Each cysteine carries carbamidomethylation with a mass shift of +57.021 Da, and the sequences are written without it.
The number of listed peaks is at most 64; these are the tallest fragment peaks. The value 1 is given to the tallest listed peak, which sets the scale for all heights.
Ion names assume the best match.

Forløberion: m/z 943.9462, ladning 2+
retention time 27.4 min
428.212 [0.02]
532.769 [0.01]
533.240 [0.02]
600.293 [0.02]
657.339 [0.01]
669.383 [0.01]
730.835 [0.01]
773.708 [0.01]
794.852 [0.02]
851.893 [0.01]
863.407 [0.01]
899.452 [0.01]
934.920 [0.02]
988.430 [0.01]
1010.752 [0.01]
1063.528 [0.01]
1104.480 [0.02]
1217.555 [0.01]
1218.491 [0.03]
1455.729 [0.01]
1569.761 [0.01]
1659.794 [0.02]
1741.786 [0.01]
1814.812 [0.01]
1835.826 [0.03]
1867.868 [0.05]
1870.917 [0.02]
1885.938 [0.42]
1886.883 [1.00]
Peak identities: 988.430 -> y8, 1218.491 -> y10 +DN(+0.98), 794.852 -> y13^2+ +EKI, 428.212 -> b4, 669.383 -> b6 +KI, 899.452 -> b8 +DN(+0.98), 934.920 -> p-18^2+
Assignment: NAIEKIDN(+0.98)DQYYGQSK
Posterior probability: 75%
Neutral mass: 1885.878 Da

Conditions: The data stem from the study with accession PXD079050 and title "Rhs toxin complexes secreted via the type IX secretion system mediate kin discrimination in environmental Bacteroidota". In terms of species, the sample is from Chryseobacterium nematophagum. Sample conditions: material: culture supernatant (secreted proteins); time: overnight culture; extract: TCA precipitation. Protease for the digest: trypsin. These spectra were measured on timsTOF HT.